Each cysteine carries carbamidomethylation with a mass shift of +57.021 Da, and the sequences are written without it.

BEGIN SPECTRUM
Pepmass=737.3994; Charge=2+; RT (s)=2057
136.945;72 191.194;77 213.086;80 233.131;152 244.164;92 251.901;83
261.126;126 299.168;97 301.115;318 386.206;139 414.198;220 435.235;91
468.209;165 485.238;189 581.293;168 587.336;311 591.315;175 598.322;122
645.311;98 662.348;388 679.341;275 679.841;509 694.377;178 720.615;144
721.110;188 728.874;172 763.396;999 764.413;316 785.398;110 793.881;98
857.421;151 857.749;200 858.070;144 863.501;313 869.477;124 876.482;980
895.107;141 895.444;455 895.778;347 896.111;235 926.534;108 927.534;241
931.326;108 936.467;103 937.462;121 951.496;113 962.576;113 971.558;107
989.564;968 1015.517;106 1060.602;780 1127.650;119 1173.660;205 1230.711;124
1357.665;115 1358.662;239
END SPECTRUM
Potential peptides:
1. ADNLALLTATDVTR: firm, 99%
Mods: none
Molecular formula: C62H108N18O23
Precursor mass error: +0.5 ppm
Intensity explained: 46%
Bonds covered: 7 of 13
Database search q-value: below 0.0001
Protein match: Tyrosine-protein phosphatase (iphP1, A0A0D8FT30)
Neutral mass: 1472.784 Da
Residues the ladder does not order: A1-N3, T10-R14
What each peak is:
ion	m/z
b3	301.115
a4	386.206
b4	414.198
b5-NH3	468.209
b5	485.238
b6-NH3	581.293
y5	591.315
b6	598.322
y6	662.348
b7-NH3	694.377
y7	763.396
y8	876.482
y9-H2O	971.558
y9	989.564
y10	1060.602

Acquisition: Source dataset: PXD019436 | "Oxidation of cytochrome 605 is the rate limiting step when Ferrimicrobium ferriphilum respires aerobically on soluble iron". Source species: Ferrimicrobium acidiphilum DSM 19497. Sample details: strain: DSM 19497; material: cells. The proteins were cleaved with trypsin. How were the spectra acquired? On Orbitrap Fusion, using HCD.